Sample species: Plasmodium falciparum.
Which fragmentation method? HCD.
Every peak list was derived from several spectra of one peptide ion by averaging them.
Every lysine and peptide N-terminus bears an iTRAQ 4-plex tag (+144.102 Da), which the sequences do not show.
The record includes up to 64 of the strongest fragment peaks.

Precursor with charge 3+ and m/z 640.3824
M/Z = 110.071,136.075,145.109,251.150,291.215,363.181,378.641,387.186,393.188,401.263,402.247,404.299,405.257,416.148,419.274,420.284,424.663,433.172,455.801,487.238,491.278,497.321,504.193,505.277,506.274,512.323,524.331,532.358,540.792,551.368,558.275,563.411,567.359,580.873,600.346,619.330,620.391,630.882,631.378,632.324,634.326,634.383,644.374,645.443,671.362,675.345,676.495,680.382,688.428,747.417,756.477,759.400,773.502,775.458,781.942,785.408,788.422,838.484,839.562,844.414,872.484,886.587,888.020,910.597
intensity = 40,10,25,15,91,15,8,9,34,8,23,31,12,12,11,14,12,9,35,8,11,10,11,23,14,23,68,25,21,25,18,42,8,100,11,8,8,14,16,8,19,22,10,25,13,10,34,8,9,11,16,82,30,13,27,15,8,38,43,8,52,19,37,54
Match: VLGTEDLHAYLKK (confidence 99%)
Modified residues: only the fixed ones
Elemental formula: C80[13C]9H147N20[15N]3O23
Calculated monoisotopic mass: 1918.1253 Da
Backbone bonds with an ion: 10 of 12
Residues whose order the peaks leave open: G3-E5
Peak labels: 291.215 -> y1+ | 563.411 -> y2+ | 676.495 -> y3+ | 839.562 -> y4+ | 420.284 -> y4++ | 910.597 -> y5+ | 455.801 -> y5++ | 524.331 -> y6++ | 580.873 -> y7++ | 781.942 -> y11++ | 838.484 -> y12++ | 644.374 -> b5+ | 759.400 -> b6+ | 872.484 -> b7+ | 505.277 -> b8++ | 540.792 -> b9++ | 497.321 -> b4-H2O+ | 634.383 -> precursor-H2O+++ | 251.150 -> int LH | 620.391 -> int AYLK | 110.071 -> imm. H | 136.075 -> imm. Y | 145.109 -> intact tag